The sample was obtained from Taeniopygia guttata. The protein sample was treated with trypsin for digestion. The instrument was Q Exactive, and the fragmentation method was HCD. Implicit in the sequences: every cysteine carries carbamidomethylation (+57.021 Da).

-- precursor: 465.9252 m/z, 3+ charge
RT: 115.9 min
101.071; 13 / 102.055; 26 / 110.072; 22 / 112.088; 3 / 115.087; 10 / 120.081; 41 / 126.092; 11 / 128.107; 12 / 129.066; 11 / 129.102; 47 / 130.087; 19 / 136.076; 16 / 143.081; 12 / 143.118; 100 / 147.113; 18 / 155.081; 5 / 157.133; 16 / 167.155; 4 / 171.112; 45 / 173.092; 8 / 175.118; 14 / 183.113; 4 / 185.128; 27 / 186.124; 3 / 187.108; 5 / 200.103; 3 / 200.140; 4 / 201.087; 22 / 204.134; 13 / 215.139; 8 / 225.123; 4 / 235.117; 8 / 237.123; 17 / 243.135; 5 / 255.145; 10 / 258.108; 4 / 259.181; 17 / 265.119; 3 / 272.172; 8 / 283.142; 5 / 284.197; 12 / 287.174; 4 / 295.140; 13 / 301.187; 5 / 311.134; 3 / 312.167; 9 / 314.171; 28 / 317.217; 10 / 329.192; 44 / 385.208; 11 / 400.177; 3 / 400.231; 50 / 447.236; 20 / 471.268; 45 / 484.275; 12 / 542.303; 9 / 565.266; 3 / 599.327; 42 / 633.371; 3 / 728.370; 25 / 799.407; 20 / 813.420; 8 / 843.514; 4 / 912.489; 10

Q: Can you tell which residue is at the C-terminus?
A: R, arginine.

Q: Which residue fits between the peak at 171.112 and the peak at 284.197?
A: Between the peaks lies a gap of 113.085, matching leucine or isoleucine (L/I), for which the residue mass is 113.084.

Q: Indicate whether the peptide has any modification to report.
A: No, none.

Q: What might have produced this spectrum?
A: AVLAELAEGAAAGPR (confident)

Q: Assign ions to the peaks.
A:
143.12	a2
400.23	y4
171.11	b2
471.27	y5
329.19	y3
599.33	y7
314.17	internal LAE
185.13	internal LA
102.06	imm(E)
728.37	y8
201.09	internal AE
799.41	y9
157.13	internal LA-CO
175.12	y1
101.07	internal GA-CO
143.08	internal AA
484.28	b5
284.20	b3
385.21	internal AELA
129.07	internal GA
115.09	internal AA-CO
912.49	y10
255.15	y2-NH3
312.17	y3-NH3
542.30	y6
215.14	internal EL-CO
173.09	internal AE-CO
272.17	y2
243.14	internal EL
155.08	internal GP
258.11	internal AEG
225.12	internal EL-H2O
112.09	imm(R-NH3)
200.10	internal GAA

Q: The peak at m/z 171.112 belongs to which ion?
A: What appears at m/z 171.112 is b2, namely the first 2 residues (AV), charge 1+.

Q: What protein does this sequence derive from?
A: Electron transfer flavoprotein subunit beta (ETFB, A0A674GEY5), residues 86 to 100.

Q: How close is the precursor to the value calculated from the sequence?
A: Expected m/z 465.9245; deviation +1.4 ppm.